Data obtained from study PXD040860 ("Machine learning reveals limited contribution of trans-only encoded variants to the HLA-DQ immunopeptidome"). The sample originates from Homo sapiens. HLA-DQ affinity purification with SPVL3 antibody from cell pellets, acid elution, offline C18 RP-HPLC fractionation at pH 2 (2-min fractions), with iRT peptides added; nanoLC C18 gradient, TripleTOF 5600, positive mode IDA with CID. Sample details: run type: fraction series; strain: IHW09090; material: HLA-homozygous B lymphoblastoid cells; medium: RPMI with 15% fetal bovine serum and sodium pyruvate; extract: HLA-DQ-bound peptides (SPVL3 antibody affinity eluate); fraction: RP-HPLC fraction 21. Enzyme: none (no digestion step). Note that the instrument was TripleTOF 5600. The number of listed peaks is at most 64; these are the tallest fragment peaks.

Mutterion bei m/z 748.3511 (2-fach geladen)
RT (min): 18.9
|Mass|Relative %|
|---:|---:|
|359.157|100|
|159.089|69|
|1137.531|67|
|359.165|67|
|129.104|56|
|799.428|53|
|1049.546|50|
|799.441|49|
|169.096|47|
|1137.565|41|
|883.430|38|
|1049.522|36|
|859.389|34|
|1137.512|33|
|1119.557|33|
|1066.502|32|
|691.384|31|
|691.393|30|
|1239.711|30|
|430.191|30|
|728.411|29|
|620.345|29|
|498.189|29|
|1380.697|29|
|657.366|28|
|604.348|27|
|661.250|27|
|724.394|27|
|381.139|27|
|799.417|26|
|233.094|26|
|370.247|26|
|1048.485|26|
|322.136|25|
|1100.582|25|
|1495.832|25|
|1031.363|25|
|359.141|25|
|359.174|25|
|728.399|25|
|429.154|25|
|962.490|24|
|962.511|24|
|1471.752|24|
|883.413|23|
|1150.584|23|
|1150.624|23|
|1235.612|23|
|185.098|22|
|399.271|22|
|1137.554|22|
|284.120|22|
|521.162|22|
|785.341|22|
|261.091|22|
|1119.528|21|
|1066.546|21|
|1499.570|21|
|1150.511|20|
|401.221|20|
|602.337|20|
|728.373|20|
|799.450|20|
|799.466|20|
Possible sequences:
1. EMWSYAAKVAPADG: 0.99
Mods: none
Molecular formula: C67H98N16O21S
Calculated mass: 1494.6813 Da
Mass error: +4.2 ppm
Bonds covered: 8 of 13
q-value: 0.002
Measured neutral mass: 1494.688 Da
Order not shown by the fragments: E1-M2, K8-V9, P11-G14
Fragment matches:
- 359.157: y4
- 159.089: immonium W
- 1137.531: b10
- 799.428: y9
- 1049.522: y11
- 1066.502: b9
- 430.191: y5
- 657.366: y7
- 233.094: a2
- 370.247: int AAKV
- 1048.485: b9-H2O
- 728.399: y8
- 429.154: b3-H2O
- 962.490: y10
- 1235.612: y12
- 261.091: b2
- 1119.528: b10-H2O